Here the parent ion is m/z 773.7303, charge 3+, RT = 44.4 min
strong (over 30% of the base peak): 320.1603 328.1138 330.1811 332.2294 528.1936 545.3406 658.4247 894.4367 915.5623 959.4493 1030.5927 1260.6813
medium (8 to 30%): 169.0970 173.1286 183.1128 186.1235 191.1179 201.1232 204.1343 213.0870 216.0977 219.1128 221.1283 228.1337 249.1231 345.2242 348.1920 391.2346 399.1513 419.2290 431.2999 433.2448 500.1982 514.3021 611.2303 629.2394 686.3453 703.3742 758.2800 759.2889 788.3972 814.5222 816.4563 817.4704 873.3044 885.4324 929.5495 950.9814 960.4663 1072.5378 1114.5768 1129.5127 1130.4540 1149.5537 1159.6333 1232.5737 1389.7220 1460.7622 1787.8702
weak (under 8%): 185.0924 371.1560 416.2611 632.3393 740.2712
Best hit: VTFALPDDAETEDTGVLNVKK[+57.0215]
Reliability: 65%
Other contenders: VTFALPDDAETEDTGVLNVK[+57.0215]K (confidence 5%)
The doubt is over which residue is modified.
Matched peaks (top candidate):
| m/z | ion |
|---|---|
| 173.1286 | a2+ |
| 183.1128 | b2-H2O+ |
| 185.0924 | int(PD-CO) |
| 186.1235 | y1-H2O+ |
| 191.1179 | int(FA-CO) |
| 201.1232 | b2+ |
| 204.1343 | y1+ |
| 213.0870 | int(PD) |
| 219.1128 | int(FA) |
| 221.1283 | int(TF-CO) |
| 228.1337 | int(LN) |
| 249.1231 | int(TF) |
| 320.1603 | int(TFA) |
| 328.1138 | int(PDD) |
| 330.1811 | b3-H2O+ |
| 332.2294 | y2+ |
| 348.1920 | b3+ |
| 391.2346 | a4+ |
| 399.1513 | int(PDDA) |
| 419.2290 | b4+ |
| 431.2999 | y3+ |
| 433.2448 | int(TFAL) |
| 514.3021 | b5-H2O+ |
| 528.1936 | int(PDDAE) |
| 545.3406 | y4+ |
| 629.2394 | int(PDDAET) |
| 658.4247 | y5+ |
| 788.3972 | y14++ |
| 814.5222 | y7+ |
| 885.4324 | y16-H2O++ |
| 894.4367 | y16++ |
| 915.5623 | y8+ |
| 950.9814 | y17++ |
| 1030.5927 | y9+ |
| 1159.6333 | y10+ |
| 1260.6813 | y11+ |
| 1389.7220 | y12+ |
| 1460.7622 | y13+ |
| 1787.8702 | y16+ |

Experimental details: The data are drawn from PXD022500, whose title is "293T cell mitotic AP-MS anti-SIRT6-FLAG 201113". Organism(s): Homo sapiens. The study asks how SIRT6 and the anaphase-promoting complex (APC/C) regulate each other during mitosis. HEK293T cells stably expressing FLAG-tagged SIRT6 or an empty vector were arrested in mitosis with paclitaxel, and anti-FLAG immunoprecipitates were analysed by affinity purification mass spectrometry to find SIRT6 interaction partners. The peptides come from proteins digested with trypsin. Acquisition: HCD on Q Exactive HF.